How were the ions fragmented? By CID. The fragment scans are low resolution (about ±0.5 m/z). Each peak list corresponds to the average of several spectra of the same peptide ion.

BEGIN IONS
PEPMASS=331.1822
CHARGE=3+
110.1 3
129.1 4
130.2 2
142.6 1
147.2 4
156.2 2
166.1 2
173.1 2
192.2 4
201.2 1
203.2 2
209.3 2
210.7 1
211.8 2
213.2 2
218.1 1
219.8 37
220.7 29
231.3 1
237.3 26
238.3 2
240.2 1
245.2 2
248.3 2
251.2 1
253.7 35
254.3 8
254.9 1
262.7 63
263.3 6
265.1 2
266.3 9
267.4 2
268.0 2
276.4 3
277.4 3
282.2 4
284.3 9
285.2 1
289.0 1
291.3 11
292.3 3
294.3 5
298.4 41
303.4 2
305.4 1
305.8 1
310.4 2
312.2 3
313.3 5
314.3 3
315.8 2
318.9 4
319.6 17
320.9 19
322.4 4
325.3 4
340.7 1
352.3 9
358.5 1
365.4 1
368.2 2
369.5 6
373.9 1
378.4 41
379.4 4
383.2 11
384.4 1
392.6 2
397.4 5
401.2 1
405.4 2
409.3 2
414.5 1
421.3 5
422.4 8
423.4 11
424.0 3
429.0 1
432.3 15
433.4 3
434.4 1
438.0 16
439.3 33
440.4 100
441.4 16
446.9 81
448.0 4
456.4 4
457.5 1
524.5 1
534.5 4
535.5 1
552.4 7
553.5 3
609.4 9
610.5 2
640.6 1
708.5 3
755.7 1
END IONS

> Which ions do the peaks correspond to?
147.2 [y1] | 284.3 [y2] | 192.2 [y3 2+] | 440.4 [y4] | 320.9 [y6 2+] | 378.4 [y7 2+] | 446.9 [y8 2+] | 298.4 [y8 3+] | 237.3 [b2] | 352.3 [b3] | 439.3 [b4] | 552.4 [b5] | 609.4 [b6] | 708.5 [b7] | 423.4 [b8 2+] | 266.3 [y2-H2O] | 438.0 [y8-H2O 2+] | 421.3 [b4-H2O] | 110.1 [imm. H] | 441.4 [y4 isotope] | 610.5 [b6 isotope]

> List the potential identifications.
  VHDSIGVHK (confidence 99%)

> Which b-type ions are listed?
b2, b3, b4, b5, b6, b7 and b8.

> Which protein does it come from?
Albumin (ALB, P19121), residues 263 to 271.